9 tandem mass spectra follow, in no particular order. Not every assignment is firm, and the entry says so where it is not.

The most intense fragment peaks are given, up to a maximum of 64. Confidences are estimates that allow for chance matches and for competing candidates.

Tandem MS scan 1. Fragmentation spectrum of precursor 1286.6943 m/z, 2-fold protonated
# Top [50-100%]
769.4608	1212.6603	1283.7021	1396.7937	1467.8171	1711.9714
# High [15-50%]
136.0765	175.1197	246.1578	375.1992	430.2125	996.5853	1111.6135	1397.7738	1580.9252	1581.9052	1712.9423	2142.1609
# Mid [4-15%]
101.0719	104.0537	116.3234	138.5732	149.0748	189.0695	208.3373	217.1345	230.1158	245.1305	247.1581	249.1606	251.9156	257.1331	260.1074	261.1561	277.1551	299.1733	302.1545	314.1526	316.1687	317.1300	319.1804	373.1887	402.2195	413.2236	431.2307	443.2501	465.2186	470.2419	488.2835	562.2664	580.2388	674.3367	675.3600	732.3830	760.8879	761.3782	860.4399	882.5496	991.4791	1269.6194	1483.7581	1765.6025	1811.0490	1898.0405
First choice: IGMQPFSVMLALATDNLPAIIEAR isolated at M+1 0.99
PTMs: none; Formula: C115H191N29O33S2; Intensity explained: 76%; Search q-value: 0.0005; Protein: Uncharacterized HTH-type transcriptional regulator YcbG (ycbG, P42239); Location: 85-108; Stretches of unproven order: I1-M3, P5-F6, P18-I20
Peak labels: y12 at 1283.7021, y14 at 1467.8171, y11 at 1212.6603, y7 at 769.4608, y13 at 1396.7937, y16 at 1711.9714, y15 at 1580.9252, y10 at 1111.6135, y9 at 996.5853, y20 at 2142.1609, b4 at 430.2125, y2 at 246.1578, y1 at 175.1197, y3 at 375.1992, b3 at 302.1545, y18 at 1898.0405, b6 at 674.3367, int. PFSV at 431.2307, int. FSVM at 465.2186, y4 at 488.2835, int. PF-CO at 217.1345, int. PF at 245.1305, int. PFSVML at 675.3600, Imm-Q at 101.0719, Imm-M at 104.0537, b8 at 860.4399, b9 at 991.4791, int. QPF at 373.1887, int. GMQ at 317.1300, b7 at 761.3782, y8 at 882.5496, int. GM at 189.0695, int. MQ at 260.1074, a4 at 402.2195, int. MLA at 316.1687

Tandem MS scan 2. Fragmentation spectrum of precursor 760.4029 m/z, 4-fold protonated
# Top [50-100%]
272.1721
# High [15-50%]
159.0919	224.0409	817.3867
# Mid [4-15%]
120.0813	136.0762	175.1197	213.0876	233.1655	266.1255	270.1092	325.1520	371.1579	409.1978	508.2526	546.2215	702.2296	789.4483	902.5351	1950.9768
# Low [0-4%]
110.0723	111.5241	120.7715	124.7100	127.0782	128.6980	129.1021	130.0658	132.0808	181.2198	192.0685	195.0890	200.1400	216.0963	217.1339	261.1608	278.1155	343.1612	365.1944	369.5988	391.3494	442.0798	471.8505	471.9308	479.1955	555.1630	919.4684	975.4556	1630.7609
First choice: GHAVE(me)PSASLVPHEDPSLLWINSGVATLK 0.40
Peak labels: Imm-W at 159.0919, y8 at 789.4483, b3 at 266.1255, y9 at 902.5351, b5 at 508.2526, b18 2+ at 919.4684, b2 at 195.0890, int. PSAS at 343.1612, b4 at 365.1944, Imm-H at 110.0723, y1-H2O at 129.1021

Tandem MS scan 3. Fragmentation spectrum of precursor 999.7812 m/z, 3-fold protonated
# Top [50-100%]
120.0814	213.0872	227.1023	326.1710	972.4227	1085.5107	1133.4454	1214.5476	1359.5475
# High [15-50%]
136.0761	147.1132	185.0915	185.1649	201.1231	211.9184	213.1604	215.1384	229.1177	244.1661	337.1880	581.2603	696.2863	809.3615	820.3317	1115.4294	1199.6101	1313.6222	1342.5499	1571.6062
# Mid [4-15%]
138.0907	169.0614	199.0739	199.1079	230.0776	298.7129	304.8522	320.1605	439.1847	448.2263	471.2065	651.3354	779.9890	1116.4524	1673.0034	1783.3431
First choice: EGSDDYRYFPEPDLVELYIDDEW(kyn)K 0.90
PTMs: oxidation to kynurenine on W23; Formula: C136H189N29O48; Intensity explained: 80%; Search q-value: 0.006; Protein: Aspartyl/glutamyl-tRNA(Asn/Gln) amidotransferase subunit B (gatB, O30509); Location: 263-286; Stretches of unproven order: E1-F9, P10-E11, P12-D13, D21-E22
Peak labels: b11 at 1359.5475, y7 at 972.4227, b9 at 1133.4454, int. PDL at 326.1710, y9 at 1214.5476, int. PD at 213.0872, y8 at 1085.5107, int. PE at 227.1023, Imm-F at 120.0814, Imm-Y at 136.0761, y6 at 809.3615, y5 at 696.2863, y1 at 147.1132, b9-H2O at 1115.4294, y4 at 581.2603, y2 at 337.1880, int. LV at 213.1604, y10 at 1313.6222, int. DL at 229.1177, int. LV-CO at 185.1649, b13 at 1571.6062, int. PD-CO at 185.0915, int. DL-CO at 201.1231, y2-NH3 at 320.1605, int. PE-CO at 199.1079, y3-H2O at 448.2263, b2-H2O at 169.0614, int. PEPDLV at 651.3354

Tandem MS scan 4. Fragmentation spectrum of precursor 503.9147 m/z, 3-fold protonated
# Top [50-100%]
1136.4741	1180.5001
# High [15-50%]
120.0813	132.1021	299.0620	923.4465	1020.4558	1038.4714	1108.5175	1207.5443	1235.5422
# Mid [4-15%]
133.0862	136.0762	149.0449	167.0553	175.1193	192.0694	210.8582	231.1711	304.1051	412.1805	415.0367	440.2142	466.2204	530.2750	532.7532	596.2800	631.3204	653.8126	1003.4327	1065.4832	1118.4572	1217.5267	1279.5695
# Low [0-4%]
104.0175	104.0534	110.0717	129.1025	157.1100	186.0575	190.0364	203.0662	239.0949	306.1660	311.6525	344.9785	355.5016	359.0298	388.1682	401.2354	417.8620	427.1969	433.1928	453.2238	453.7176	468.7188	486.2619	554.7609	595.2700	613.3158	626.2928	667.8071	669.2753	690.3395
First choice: RIMETPIADDVVL with a calcium ion in place of two protons (+37.947 Da) (unlocalised) 0.90
Protein: L-asparaginase 1 (ansA, P26900); Location: 317-329
Peak labels: b10 at 1180.5001, y1 at 132.1021, b4 at 530.2750, b9 at 1065.4832, b11 at 1279.5695, b5 at 631.3204, y2 at 231.1711, y6 at 669.2753, b3 at 401.2354, Imm-M at 104.0534, b5-H2O at 613.3158

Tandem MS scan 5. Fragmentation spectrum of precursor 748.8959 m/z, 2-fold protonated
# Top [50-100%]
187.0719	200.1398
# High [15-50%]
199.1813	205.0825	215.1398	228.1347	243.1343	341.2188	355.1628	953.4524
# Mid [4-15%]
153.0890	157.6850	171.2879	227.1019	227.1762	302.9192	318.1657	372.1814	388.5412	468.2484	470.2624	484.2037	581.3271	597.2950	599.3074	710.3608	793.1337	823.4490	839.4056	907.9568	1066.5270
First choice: unidentified

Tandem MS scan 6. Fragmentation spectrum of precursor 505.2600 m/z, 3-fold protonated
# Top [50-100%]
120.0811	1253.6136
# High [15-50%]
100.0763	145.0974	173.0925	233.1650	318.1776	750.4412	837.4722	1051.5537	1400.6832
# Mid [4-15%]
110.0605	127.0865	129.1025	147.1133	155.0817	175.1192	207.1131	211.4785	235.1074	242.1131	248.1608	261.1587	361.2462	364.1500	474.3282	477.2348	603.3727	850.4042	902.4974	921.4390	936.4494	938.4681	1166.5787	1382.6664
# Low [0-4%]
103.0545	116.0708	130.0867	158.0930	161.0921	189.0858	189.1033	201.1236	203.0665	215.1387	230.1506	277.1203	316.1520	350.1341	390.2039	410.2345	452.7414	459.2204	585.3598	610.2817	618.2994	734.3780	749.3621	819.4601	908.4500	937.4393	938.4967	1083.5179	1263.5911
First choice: LFSDIATRYEE(me)R 0.85
PTMs: methylation on E11; Formula: C67H104N18O22; Intensity explained: 68%; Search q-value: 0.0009; Protein: Large ribosomal subunit protein bL17 (rplQ, P20277); Location: 83-94; Stretches of unproven order: A6-R8, Y9-E10
Peak labels: y10 at 1253.6136, Imm-F at 120.0811, y8 at 1051.5537, y11 at 1400.6832, a2 at 233.1650, int. AT-CO at 145.0974, y2 at 318.1776, int. AT at 173.0925, y1 at 175.1192, int. FS-CO at 207.1131, y7-NH3 at 921.4390, int. AT-H2O at 155.0817, y9 at 1166.5787, y6-NH3 at 850.4042, int. FS at 235.1074, y7 at 938.4681, b2 at 261.1587, y11-H2O at 1382.6664, y4 at 610.2817, int. FSD at 350.1341, int. SDI at 316.1520, int. SD at 203.0665, y1-NH3 at 158.0930, y10-H2O 2+ at 618.2994, y5-NH3 at 749.3621

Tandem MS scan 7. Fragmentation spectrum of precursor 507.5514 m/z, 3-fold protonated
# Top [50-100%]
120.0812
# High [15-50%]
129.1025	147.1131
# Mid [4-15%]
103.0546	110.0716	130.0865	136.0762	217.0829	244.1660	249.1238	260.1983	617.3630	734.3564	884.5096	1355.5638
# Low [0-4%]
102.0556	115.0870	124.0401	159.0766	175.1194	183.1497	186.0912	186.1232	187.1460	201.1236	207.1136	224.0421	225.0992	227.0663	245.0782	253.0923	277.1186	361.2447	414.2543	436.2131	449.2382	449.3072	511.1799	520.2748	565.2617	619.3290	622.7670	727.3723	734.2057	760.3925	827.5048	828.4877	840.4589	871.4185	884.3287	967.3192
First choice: FEDEEHDE(me)DTIK 0.50; alternatively FEDEEHDED(me)TIK 0.35
Protein: Polyribonucleotide nucleotidyltransferase (pnp, P50849); Location: 281-292
Peak labels, taking the likeliest candidate: Imm-F at 120.0812, y1-H2O at 129.1025, y1 at 147.1131, a2 at 249.1238, y1-NH3 at 130.0865, Imm-H at 110.0716, y2 at 260.1983, y11-H2O at 1355.5638, int. DT at 217.0829, y6 at 734.3564, y3 at 361.2447, int. ED at 245.0782, y7 at 871.4185, int. HD-CO at 225.0992, y7 2+ at 436.2131, y10 2+ at 622.7670, Imm-E at 102.0556, b2 at 277.1186, int. DEEH at 511.1799, int. ED-H2O at 227.0663, int. HD at 253.0923, y9 2+ at 565.2617, y5 at 619.3290

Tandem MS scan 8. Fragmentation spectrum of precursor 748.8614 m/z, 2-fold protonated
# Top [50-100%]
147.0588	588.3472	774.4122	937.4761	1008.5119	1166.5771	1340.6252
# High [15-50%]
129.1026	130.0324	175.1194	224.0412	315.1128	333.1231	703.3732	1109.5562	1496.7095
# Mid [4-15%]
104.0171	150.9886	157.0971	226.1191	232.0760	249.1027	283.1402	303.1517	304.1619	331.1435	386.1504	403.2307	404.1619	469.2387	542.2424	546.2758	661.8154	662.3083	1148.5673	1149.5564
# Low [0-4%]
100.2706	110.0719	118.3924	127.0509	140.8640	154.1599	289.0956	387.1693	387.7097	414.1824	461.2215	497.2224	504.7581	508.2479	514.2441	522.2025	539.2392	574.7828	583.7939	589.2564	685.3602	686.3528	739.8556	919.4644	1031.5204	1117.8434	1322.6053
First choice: GVC[+71.0371]GTAYAN[+0.9840]GKVER 0.90
Protein: Protein YtsP (ytsP, O34553); Location: 84-97
Peak labels: y5 at 588.3472, y7 at 774.4122, y8 at 937.4761, y11 at 1166.5771, y9 at 1008.5119, y12 at 1340.6252, y6 at 703.3732, parent at 1496.7095, a2 at 129.1026, int. C[+71.0371]GT at 333.1231, y10 at 1109.5562, y1 at 175.1194, int. C[+71.0371]GT-H2O at 315.1128, b3 at 331.1435, y12-NH3 2+ at 662.3083, b2 at 157.0971, b6-H2O at 542.2424, int. C[+71.0371]G at 232.0760, y2 at 304.1619, y10-H2O 2+ at 546.2758, y3 at 403.2307, int. C[+71.0371]GTA at 404.1619, y8 2+ at 469.2387, y11-NH3 at 1149.5564, y11-H2O at 1148.5673, a3 at 303.1517, y11 2+ at 583.7939, y6-NH3 at 686.3528, parent-H2O 2+ at 739.8556, y8-H2O at 919.4644, b13 at 1322.6053, y11-H2O 2+ at 574.7828, y6-H2O at 685.3602, y7 2+ at 387.7097, b11-NH3 2+ at 539.2392, y9 2+ at 504.7581

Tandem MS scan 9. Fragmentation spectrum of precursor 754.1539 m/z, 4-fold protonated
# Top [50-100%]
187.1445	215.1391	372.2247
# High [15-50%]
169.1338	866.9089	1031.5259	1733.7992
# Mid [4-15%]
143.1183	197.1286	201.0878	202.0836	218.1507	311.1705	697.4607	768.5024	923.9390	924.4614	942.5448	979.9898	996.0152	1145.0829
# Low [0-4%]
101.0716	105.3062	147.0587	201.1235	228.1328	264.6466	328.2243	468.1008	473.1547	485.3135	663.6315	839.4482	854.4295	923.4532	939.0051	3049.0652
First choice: TLISNPVNIADAVAEADLLIC(pam)AVLIPGAK plus a calcium ion in place of two protons (+37.947 Da), site not determined 0.40
Peak labels: a2 at 187.1445, b2 at 215.1391, y4 at 372.2247, y20 2+ at 1031.5259, int. NPV at 311.1705, y22 2+ at 1145.0829, y8 at 768.5024, y9 at 942.5448, b2-H2O at 197.1286, int. AE at 201.0878, y19 2+ at 996.0152, int. SN at 202.0836, y7 at 697.4607, y2 at 218.1507, int. NI at 228.1328, y5 at 485.3135, b3 at 328.2243, y2-NH3 at 201.1235

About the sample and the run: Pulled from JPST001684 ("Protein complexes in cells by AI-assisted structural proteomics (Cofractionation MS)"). Sampled organism(s): Bacillus subtilis subsp. subtilis str. 168. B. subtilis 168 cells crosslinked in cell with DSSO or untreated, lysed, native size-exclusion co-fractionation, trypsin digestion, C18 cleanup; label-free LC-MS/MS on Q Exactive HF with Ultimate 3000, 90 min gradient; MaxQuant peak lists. Protein digestion was performed with trypsin.